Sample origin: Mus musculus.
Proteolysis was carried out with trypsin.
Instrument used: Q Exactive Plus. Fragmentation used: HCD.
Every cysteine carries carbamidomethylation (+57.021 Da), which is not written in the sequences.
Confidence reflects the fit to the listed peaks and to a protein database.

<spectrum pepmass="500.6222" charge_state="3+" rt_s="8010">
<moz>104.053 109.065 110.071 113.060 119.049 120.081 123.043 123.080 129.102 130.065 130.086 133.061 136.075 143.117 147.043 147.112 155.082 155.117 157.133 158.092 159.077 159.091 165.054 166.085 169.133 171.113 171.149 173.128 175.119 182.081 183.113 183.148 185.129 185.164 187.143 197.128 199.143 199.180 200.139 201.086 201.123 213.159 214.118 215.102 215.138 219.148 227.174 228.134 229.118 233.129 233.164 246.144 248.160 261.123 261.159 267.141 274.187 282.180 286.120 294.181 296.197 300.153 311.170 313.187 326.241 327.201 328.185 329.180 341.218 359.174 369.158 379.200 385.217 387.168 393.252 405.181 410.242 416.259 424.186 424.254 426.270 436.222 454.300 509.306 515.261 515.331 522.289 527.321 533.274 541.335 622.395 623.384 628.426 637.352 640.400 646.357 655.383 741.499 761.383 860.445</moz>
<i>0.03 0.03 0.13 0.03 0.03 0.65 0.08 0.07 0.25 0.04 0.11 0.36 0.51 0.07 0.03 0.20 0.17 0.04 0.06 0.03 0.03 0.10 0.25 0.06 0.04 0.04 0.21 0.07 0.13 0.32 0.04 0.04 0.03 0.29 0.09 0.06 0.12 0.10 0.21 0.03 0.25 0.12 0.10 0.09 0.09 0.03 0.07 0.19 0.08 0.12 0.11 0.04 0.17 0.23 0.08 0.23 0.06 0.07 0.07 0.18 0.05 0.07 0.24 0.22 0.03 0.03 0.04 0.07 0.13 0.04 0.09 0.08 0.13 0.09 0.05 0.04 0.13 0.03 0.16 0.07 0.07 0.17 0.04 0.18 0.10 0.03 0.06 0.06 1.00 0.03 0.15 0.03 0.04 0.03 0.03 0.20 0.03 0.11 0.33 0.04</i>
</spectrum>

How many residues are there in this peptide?
It contains 14 residues.

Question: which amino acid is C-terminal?
Lysine, symbol K.

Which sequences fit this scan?
VVNLTLVDLPGMTK, 0.99

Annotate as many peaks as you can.
147.112: y1, 248.160: y2, 379.200: y3, 436.222: y4, 533.274: y5, 267.141: y5^2, 646.357: y6, 761.383: y7, 860.445: y8, 199.143: b2, 313.187: b3, 426.270: b4, 527.321: b5, 640.400: b6, 129.102: y1-H2O, 130.086: y1-NH3, 515.261: y5-H2O, 509.306: b5-H2O, 622.395: b6-H2O, 171.149: a2, 286.120: internal PGM, 311.170: internal NLT-H2O, 327.201: internal VNL, 328.185: internal LVD, 329.180: internal NLT, 387.168: internal PGMT, 104.053: imm M

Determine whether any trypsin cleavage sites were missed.
Missed sites: 0.

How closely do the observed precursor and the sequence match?
Expected m/z 500.6216; deviation +1.2 ppm.